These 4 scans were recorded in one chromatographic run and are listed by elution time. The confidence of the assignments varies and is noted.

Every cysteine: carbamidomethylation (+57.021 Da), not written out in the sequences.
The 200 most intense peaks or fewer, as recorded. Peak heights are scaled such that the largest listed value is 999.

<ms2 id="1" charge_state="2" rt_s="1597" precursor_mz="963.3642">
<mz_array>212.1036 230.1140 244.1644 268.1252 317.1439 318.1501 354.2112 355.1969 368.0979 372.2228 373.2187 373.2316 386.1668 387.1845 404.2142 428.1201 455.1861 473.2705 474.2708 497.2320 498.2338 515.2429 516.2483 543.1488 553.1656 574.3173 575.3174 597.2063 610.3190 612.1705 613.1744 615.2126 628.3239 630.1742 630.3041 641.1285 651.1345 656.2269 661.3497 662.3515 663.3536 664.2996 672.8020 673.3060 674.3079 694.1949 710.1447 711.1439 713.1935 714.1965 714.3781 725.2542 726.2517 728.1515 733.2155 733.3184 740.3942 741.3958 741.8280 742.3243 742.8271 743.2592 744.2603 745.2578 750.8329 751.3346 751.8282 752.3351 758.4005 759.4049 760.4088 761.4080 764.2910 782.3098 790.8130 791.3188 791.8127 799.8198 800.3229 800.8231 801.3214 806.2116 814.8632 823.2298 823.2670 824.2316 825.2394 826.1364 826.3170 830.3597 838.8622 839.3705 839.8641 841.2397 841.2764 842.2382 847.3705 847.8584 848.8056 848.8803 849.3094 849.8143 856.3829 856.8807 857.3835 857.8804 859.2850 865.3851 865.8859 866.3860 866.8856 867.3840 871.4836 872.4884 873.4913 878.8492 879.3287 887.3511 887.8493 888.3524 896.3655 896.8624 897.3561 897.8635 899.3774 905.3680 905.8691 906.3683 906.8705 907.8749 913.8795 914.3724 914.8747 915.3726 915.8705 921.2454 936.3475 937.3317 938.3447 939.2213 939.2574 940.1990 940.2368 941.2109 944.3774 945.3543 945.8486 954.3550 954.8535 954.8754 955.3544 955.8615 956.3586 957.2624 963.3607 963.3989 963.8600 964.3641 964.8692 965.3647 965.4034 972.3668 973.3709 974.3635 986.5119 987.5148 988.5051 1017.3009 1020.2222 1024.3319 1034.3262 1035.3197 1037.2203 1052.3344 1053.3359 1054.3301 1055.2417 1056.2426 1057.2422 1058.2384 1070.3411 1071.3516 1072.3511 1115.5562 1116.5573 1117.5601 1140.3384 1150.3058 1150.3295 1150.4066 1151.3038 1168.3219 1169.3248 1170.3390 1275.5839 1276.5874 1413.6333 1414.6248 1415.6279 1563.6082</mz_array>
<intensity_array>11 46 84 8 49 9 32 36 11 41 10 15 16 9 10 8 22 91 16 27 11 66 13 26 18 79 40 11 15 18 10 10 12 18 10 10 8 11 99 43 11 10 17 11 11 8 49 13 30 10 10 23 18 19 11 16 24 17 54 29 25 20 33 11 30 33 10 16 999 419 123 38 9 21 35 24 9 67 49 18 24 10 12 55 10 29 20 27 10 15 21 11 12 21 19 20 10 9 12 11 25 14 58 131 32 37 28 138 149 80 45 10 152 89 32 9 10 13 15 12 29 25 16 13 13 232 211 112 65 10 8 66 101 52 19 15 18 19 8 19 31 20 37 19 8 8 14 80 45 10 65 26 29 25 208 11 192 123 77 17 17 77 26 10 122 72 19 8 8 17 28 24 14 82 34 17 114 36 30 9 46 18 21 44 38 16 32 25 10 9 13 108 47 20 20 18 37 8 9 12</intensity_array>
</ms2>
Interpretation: TQSS[+79.9663]S[+79.9663]CEDLPSTTQPK
Reliability: 95%
Modifications: phosphorylation on S4 and phosphorylation on S5; Molecular formula: C70H118N20O37P2S; Neutral mass: 1924.714 Da
Fragment matches: 212.1036 -> b2-18, 230.1140 -> b2, 244.1644 -> y2, 317.1439 -> b3, 318.1501 -> b3 iso1, 354.2112 -> y3-18, 355.1969 -> y3-17, 372.2228 -> y3, 386.1668 -> b4-98, 387.1845 -> PSTT internal, 473.2705 -> y4, 474.2708 -> y4 iso1, 515.2429 -> PSTTQ internal, 516.2483 -> PSTTQ internal iso1, 553.1656 -> b5-98, 574.3173 -> y5, 575.3174 -> y5 iso1, 651.1345 -> b5, 661.3497 -> y6, 662.3515 -> y6 iso1, 663.3536 -> y6 iso2, 672.8020 -> y12-98^2, 673.3060 -> y12-98^2 iso1, 713.1935 -> b6-98, 714.1965 -> b6-98 iso1, 740.3942 -> y7-18, 741.3958 -> y7-18 iso1, 758.4005 -> y7, 759.4049 -> y7 iso1, 760.4088 -> y7 iso2, 761.4080 -> y7 iso3, 799.8198 -> y14-98^2, 800.3229 -> y14-98^2 iso1, 800.8231 -> y14-98^2 iso2, 801.3214 -> y14-98^2 iso3, 848.8056 -> y14^2, 871.4836 -> y8, 872.4884 -> y8 iso1, 873.4913 -> y8 iso2, 914.3724 -> prec-98^2, 914.8747 -> prec-98^2 iso1, 915.3726 -> prec-98^2 iso2, 915.8705 -> prec-98^2 iso3, 954.3550 -> prec-18^2, 954.8535 -> prec-18^2 iso1, 955.3544 -> prec-18^2 iso2, 955.8615 -> prec-18^2 iso3, 957.2624 -> b8-98, 963.3607 -> prec^2, 963.8600 -> prec^2 iso1, 964.3641 -> prec^2 iso2, 964.8692 -> prec^2 iso3, 986.5119 -> y9, 987.5148 -> y9 iso1, 1037.2203 -> b8-18, 1055.2417 -> b8, 1056.2426 -> b8 iso1, 1057.2422 -> b8 iso2, 1058.2384 -> b8 iso3, 1070.3411 -> b9-98, 1071.3516 -> b9-98 iso1, 1072.3511 -> b9-98 iso2, 1115.5562 -> y10, 1116.5573 -> y10 iso1, 1117.5601 -> y10 iso2, 1150.3058 -> b9-18, 1151.3038 -> b9-18 iso1, 1168.3219 -> b9, 1169.3248 -> b9 iso1, 1275.5839 -> y11, 1276.5874 -> y11 iso1

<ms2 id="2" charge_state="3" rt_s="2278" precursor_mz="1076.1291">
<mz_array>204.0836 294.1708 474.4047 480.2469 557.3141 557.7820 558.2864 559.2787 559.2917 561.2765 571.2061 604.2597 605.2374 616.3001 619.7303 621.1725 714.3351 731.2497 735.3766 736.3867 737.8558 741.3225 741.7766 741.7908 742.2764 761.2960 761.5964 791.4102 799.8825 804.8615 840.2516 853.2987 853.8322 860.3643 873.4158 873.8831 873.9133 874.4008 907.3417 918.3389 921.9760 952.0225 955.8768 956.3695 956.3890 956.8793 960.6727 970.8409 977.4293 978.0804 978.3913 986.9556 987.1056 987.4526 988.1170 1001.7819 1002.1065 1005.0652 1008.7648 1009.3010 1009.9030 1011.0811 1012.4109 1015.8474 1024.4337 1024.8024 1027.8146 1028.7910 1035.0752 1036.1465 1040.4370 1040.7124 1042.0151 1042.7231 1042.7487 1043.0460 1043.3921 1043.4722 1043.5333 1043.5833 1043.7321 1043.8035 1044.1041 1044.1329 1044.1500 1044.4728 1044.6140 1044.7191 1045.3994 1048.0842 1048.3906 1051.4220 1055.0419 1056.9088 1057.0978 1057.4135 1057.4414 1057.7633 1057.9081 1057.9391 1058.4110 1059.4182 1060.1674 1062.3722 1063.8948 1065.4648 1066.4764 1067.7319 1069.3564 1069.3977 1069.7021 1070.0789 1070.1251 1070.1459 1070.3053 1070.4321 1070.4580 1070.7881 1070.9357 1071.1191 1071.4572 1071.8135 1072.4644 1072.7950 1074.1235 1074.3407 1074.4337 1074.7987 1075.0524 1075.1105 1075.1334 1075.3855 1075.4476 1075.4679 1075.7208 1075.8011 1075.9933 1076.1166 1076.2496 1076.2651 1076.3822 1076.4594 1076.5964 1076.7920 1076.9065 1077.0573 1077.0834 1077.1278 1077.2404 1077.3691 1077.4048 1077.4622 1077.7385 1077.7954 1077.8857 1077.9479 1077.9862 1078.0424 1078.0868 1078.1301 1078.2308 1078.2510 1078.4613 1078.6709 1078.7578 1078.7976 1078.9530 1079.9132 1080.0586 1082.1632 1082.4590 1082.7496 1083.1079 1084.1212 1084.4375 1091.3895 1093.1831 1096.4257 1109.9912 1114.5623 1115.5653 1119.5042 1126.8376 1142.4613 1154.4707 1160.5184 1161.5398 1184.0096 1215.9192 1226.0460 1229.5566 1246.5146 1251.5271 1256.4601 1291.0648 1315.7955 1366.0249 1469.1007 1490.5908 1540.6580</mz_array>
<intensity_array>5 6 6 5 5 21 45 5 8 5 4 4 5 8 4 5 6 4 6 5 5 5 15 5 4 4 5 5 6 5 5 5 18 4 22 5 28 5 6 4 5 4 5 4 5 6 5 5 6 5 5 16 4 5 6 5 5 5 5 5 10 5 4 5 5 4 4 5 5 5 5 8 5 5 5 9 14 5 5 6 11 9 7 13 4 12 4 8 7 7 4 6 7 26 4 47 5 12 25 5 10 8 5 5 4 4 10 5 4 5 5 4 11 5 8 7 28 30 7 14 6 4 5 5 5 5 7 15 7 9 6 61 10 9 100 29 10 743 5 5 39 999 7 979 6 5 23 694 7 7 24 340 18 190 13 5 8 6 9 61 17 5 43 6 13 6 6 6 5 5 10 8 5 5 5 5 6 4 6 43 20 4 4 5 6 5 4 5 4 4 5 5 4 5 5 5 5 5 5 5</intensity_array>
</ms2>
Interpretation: RHS[+79.9663]VSEMTSCPEPQGFSDPPGQGPTGTFR
Reliability: 45%
Also possible: RHSVS[+79.9663]EMTSCPEPQGFSDPPGQGPTGTFR (confidence 45%)
Too few site-determining ions to place the modification firmly.
Neutral mass: 3225.365 Da
Fragment matches, assuming the first: 294.1708 -> b2, 480.2469 -> y4, 557.7820 -> y11^2, 735.3766 -> y7, 736.3867 -> y7 iso1, 853.8322 -> b14^2, 873.4158 -> y17^2, 873.9133 -> y17^2 iso1, 907.3417 -> b7, 955.8768 -> b16^2, 1043.4722 -> prec-98^3, 1048.3906 -> b18-17^2, 1056.9088 -> b18^2, 1057.4135 -> b18^2 iso1, 1057.9081 -> b18^2 iso2, 1058.4110 -> b18^2 iso3, 1066.4764 -> y20^2, 1070.1251 -> prec-18^3, 1070.4580 -> prec-17^3, 1070.7881 -> prec-17^3 iso1, 1071.1191 -> prec-17^3 iso2, 1071.4572 -> prec-17^3 iso3, 1096.4257 -> b19-18^2, 1109.9912 -> y21^2, 1114.5623 -> y11, 1115.5653 -> y11 iso1, 1160.5184 -> y22^2, 1226.0460 -> y23^2, 1246.5146 -> b22^2

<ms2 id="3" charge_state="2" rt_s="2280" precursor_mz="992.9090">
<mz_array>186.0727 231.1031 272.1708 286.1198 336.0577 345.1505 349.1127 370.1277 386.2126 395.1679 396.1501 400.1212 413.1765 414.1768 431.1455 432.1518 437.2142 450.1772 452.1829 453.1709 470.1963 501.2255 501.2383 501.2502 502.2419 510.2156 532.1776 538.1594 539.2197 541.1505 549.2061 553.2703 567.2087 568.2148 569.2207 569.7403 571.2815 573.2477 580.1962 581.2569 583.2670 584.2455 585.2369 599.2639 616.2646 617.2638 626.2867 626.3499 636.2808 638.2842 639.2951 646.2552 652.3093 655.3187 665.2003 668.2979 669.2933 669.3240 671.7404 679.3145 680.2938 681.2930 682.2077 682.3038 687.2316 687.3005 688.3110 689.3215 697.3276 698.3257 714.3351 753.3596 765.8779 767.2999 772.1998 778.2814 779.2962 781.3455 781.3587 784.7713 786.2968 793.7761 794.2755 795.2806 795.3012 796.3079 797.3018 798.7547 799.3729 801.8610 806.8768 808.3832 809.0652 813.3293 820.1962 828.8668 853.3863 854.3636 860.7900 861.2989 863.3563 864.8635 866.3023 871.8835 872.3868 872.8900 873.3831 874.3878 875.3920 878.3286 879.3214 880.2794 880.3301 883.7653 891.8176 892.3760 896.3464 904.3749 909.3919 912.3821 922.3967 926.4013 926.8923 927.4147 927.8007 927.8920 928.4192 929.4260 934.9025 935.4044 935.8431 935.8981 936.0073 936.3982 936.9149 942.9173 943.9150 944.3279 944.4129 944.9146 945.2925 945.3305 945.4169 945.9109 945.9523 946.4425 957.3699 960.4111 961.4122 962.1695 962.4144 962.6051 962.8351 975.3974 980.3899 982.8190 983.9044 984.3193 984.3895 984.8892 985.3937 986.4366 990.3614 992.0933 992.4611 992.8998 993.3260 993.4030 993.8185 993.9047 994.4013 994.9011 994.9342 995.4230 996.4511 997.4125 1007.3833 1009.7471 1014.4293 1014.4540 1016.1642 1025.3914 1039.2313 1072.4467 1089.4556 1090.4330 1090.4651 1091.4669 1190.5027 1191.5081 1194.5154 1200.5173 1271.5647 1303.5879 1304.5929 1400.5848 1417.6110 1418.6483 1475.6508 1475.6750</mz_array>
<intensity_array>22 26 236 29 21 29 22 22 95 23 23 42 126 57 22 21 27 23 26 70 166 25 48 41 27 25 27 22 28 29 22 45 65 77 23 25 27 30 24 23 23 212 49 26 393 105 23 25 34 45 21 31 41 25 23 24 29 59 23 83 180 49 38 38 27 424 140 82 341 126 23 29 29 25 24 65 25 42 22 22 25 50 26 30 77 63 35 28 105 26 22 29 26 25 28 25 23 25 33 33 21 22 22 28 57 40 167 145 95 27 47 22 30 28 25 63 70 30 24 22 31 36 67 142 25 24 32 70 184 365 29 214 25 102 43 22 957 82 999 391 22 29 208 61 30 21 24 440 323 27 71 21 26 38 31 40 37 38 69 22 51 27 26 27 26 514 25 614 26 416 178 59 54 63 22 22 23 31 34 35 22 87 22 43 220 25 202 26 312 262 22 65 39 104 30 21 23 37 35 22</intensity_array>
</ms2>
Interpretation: GSAS[+79.9663]QGNLTESWADDNPR
Reliability: 95%
Modifications: phosphorylation on S4; Molecular formula: C77H118N25O35P; Neutral mass: 1983.803 Da
Fragment matches: 272.1708 -> y2, 386.2126 -> y3, 413.1765 -> b5-98, 414.1768 -> b5-98 iso1, 470.1963 -> b6-98, 501.2383 -> y4, 502.2419 -> y4 iso1, 584.2455 -> b7-98, 616.2646 -> y5, 617.2638 -> y5 iso1, 669.2933 -> y6-18, 687.3005 -> y6, 697.3276 -> b8-98, 698.3257 -> b8-98 iso1, 778.2814 -> b8-17, 795.3012 -> b8, 796.3079 -> b8 iso1, 801.8610 -> y14^2, 871.8835 -> y16-98^2, 872.3868 -> y16-98^2 iso1, 872.8900 -> y16-98^2 iso2, 873.3831 -> y7, 874.3878 -> y7 iso1, 875.3920 -> y7 iso2, 878.3286 -> b9-18, 879.3214 -> b9-17, 880.3301 -> b9-17 iso1, 896.3464 -> b9, 927.4147 -> b10-98, 928.4192 -> b10-98 iso1, 943.9150 -> prec-98^2, 944.4129 -> prec-98^2 iso1, 944.9146 -> prec-98^2 iso2, 945.4169 -> prec-98^2 iso3, 960.4111 -> y8, 961.4122 -> y8 iso1, 962.4144 -> y8 iso2, 983.9044 -> prec-18^2, 984.3895 -> prec-17^2, 984.8892 -> prec-17^2 iso1, 992.8998 -> prec^2, 993.4030 -> prec^2 iso1, 993.9047 -> prec^2 iso2, 994.4013 -> prec^2 iso3, 1007.3833 -> b10-18, 1014.4540 -> b11-98, 1025.3914 -> b10, 1089.4556 -> y9, 1090.4651 -> y9 iso1, 1091.4669 -> y9 iso2, 1190.5027 -> y10, 1191.5081 -> y10 iso1, 1200.5173 -> b12-98, 1271.5647 -> b13-98, 1303.5879 -> y11, 1304.5929 -> y11 iso1

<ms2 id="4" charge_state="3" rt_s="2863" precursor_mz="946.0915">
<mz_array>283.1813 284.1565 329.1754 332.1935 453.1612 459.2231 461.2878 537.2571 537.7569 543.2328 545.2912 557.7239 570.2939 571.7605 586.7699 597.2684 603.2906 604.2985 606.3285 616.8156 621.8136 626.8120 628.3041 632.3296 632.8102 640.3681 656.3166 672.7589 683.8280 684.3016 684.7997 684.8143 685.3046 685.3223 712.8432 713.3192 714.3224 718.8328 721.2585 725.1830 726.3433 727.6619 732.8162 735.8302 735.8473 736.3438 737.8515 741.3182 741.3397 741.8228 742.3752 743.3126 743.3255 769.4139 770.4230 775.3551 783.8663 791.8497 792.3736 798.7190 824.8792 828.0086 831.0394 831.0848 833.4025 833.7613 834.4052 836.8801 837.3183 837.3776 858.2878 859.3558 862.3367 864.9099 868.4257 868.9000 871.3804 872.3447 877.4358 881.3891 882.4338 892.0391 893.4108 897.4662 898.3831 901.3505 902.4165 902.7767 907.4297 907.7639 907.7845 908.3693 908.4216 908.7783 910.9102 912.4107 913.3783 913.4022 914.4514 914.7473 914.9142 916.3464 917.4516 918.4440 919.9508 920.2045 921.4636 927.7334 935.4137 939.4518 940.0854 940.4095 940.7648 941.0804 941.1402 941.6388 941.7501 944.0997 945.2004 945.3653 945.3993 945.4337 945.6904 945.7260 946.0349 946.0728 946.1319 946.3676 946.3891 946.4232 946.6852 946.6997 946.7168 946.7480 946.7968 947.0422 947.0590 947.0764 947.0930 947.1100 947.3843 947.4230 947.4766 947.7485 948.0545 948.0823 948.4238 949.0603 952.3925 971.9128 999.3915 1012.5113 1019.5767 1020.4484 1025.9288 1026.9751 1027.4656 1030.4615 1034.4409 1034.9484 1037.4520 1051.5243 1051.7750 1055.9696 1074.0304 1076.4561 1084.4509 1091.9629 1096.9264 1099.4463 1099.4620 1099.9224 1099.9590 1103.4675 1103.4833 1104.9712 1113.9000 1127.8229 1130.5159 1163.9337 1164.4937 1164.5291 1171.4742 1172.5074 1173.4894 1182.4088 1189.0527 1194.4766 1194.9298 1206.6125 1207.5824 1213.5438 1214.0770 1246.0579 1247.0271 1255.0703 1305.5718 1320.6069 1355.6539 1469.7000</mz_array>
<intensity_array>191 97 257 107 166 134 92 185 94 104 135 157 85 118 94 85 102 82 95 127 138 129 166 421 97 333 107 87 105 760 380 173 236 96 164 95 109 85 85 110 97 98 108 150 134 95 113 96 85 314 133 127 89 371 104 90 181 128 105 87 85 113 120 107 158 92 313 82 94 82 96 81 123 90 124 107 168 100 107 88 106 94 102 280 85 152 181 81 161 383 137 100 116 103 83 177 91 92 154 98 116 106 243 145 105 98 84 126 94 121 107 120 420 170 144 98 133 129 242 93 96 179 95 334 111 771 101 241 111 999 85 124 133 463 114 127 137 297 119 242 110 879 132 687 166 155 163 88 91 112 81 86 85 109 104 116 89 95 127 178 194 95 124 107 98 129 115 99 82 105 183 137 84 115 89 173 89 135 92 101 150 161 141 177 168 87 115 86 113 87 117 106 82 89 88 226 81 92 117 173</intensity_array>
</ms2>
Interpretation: SQLPTLEQDGGTQNPVSS[+79.9663]PGMSQELR
Reliability: 85%
Modifications: phosphorylation on S18; Molecular formula: C113H187N34O47PS; Neutral mass: 2835.253 Da
Fragment matches: 329.1754 -> b3, 459.2231 -> y8^2, 537.2571 -> y10-98^2, 537.7569 -> y10-98^2 iso1, 632.3296 -> y5, 640.3681 -> b6, 684.3016 -> y12^2, 684.7997 -> y12^2 iso1, 685.3046 -> y12^2 iso2, 732.8162 -> y13-17^2, 741.3182 -> y13^2, 769.4139 -> b7, 770.4230 -> b7 iso1, 897.4662 -> b8, 917.4516 -> y8, 940.0854 -> prec-18^3, 1012.5113 -> b9, 1025.9288 -> y19-17^2, 1034.4409 -> y19^2, 1034.9484 -> y19^2 iso1, 1051.5243 -> b10-18, 1084.4509 -> y9, 1171.4742 -> y10, 1246.0579 -> y23-17^2, 1355.6539 -> b13, 1469.7000 -> b14

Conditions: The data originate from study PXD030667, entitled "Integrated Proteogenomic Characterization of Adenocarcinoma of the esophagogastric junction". The sample was obtained from Homo sapiens. Tissue ground in liquid nitrogen, Triton X-100 lysis, TCA precipitation, trypsin digestion; IMAC phosphopeptide enrichment for phosphoproteome; nanoElute nanoLC on 25 cm C18 column, timsTOF Pro in PASEF mode. Proteins were digested with trypsin.